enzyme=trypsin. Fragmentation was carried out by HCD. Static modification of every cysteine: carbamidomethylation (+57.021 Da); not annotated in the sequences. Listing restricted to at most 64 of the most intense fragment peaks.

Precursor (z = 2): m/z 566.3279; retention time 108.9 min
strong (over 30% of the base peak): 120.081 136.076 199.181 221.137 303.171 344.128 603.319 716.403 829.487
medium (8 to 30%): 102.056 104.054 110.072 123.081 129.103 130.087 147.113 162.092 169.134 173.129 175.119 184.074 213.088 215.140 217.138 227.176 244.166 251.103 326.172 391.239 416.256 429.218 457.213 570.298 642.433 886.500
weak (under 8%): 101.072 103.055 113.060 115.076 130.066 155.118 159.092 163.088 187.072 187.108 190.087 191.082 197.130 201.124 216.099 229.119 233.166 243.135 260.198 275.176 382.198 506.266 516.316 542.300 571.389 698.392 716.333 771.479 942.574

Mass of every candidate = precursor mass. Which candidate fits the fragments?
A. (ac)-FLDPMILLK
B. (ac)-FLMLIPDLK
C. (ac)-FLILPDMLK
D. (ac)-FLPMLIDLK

C

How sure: 0.99
Peak identities: [(603.319, "y5"), (716.403, "y6"), (120.081, "imm(F)"), (303.171, "b2"), (829.487, "y7"), (199.181, "int. LI-CO"), (344.128, "int. PDM"), (129.103, "y1-H2O"), (227.176, "int. LI"), (457.213, "int. LPDM"), (147.113, "y1"), (213.088, "int. PD"), (162.092, "a1"), (130.087, "y1-NH3"), (391.239, "y3"), (326.172, "int. LPD"), (416.256, "b3"), (104.054, "imm(M)"), (260.198, "y2"), (942.574, "y8"), (506.266, "y4"), (698.392, "y6-H2O"), (190.087, "b1"), (275.176, "a2")]